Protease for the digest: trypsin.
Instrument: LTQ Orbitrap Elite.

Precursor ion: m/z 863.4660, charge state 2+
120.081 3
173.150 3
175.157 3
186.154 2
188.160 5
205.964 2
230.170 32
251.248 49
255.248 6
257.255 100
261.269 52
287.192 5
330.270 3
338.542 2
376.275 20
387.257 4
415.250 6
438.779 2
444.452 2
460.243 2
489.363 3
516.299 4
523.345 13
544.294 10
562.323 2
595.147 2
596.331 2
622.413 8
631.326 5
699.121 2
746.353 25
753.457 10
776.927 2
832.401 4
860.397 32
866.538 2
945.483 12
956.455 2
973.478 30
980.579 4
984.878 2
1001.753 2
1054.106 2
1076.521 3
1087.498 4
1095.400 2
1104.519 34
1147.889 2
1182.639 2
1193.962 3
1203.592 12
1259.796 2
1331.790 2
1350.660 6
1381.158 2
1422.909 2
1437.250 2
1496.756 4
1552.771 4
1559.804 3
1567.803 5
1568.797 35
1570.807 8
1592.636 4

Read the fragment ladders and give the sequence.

The precursor ion (m/z 863.4660, charge 2+) has a neutral mass of 1724.917 Da.

y series | from C-terminus | start H2O + H+ (19.018):
y1 376.275: +357.257 = K(+229.16)
y2 523.345: +147.070 = F
y3 622.413: +99.068 = V
y4 753.457: +131.044 = M
y5 866.538: +113.081 = L/I
y6 980.579: +114.041 = N
y8 1182.639: +202.060 = a gap, perhaps A + M, or D + S
Spacing between the final y ion and MH+: 543.29 = a gap, perhaps Q + W, after taking off the terminal +229.16

b series, read from the N-terminus, starting from a proton (1.007):
b1 287.192: +286.185 = G with the terminal +229.16
b2 415.250: +128.058 = Q
b3 544.294: +129.044 = E
b4 631.326: +87.032 = S
b5 746.353: +115.027 = D
b6 860.397: +114.044 = N
b7 973.478: +113.081 = L/I
b8 1104.519: +131.041 = M
b9 1203.592: +99.073 = V
b10 1350.660: +147.068 = F
Remaining mass between the last b ion and MH+ - H2O: 357.25 = K(+229.16)

[+229.1629]-GQESDNLMVFK[+229.1629] matches; calculated mass 1724.917 Da. These steps cannot tell L from I.

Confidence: very high, 99%
Assigned peaks:
ion	m/z
y1	376.275
y2	523.345
y3	622.413
y4	753.457
y5	866.538
y6	980.579
y8	1182.639
b1	287.192
b2	415.250
b3	544.294
b4	631.326
b5	746.353
b6	860.397
b7	973.478
b8	1104.519
b9	1203.592
b10	1350.660
b7-NH3	956.455
b8-NH3	1087.498
a2	387.257
a3	516.299
a6	832.401
a7	945.483
a8	1076.521
immonium F	120.081
intact tag	230.170